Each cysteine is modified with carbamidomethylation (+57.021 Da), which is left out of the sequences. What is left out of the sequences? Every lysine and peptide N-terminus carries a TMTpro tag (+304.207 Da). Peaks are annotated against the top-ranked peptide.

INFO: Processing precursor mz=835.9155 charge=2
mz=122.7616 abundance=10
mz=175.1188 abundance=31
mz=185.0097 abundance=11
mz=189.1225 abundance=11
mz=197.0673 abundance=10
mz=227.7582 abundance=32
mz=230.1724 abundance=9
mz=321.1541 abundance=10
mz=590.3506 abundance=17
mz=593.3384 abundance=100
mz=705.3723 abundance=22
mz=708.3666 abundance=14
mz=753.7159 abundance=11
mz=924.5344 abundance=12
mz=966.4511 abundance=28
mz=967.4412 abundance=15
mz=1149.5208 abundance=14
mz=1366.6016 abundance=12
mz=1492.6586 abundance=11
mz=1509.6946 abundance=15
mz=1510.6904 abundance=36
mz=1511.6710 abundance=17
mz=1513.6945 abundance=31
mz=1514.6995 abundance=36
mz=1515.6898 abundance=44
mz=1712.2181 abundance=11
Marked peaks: y1 (175.1188), y2-NH3 (321.1541), b3 (590.3506), y5 (593.3384), b4 (705.3723), y6 (708.3666), y8 (966.4511), b8 (1149.5208)
Interpretation: GEVDEEDAALYR
Match probability: 0.99
PTMs: only the fixed ones
Chemical formula: C65[13C]7H112N16[15N]2O27
Precursor error: +2.7 ppm
Share of listed intensity explained: 41%
Cleavages seen: 6 of 11
From protein: Chaperone Ric-8A (RIC8A, Q9NPQ8)
Organism: Homo sapiens
Precursor neutral mass: 1669.816 Da

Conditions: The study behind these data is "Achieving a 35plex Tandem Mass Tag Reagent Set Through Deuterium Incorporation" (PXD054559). Sampled organism(s): Homo sapiens. Sample details: material: cells. The sample was digested using trypsin. Ion dissociation was performed by HCD.